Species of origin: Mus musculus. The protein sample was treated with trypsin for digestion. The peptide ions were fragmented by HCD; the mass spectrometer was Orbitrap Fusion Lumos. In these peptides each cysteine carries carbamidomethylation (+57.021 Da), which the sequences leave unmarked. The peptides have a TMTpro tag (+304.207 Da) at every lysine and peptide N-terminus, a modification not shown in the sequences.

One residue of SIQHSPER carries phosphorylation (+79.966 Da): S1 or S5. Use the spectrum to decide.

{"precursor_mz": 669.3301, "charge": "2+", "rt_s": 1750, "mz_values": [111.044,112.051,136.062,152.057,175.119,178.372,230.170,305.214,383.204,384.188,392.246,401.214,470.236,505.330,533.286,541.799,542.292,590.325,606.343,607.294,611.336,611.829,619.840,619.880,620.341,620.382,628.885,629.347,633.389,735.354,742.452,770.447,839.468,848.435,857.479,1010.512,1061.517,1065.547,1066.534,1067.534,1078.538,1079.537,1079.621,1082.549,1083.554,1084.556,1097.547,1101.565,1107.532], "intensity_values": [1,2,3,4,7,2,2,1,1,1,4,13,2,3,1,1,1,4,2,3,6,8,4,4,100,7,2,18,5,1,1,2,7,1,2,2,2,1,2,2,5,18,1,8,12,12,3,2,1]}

The modification is on S5: SIQHS(+79.97)PER. S5, not S1, is consistent with b(1) at 392.246, b(2) at 505.330 and b(3) at 633.389.

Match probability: 99%
Fragment matches:
175.119,y(1)
401.214,y(3)
392.246,b(1)
505.330,b(2)
633.389,b(3)
770.447,b(4)
383.204,y(3)-H2O
384.188,y(3)-NH3
470.236,y(4)-H3PO4
607.294,y(5)-H3PO4
735.354,y(6)-H3PO4
848.435,y(7)-H3PO4
839.468,b(5)-H3PO4
533.286,b(7)-H3PO4(2+)
742.452,a(4)
620.341,precursor-H3PO4(2+)
305.214,tag ion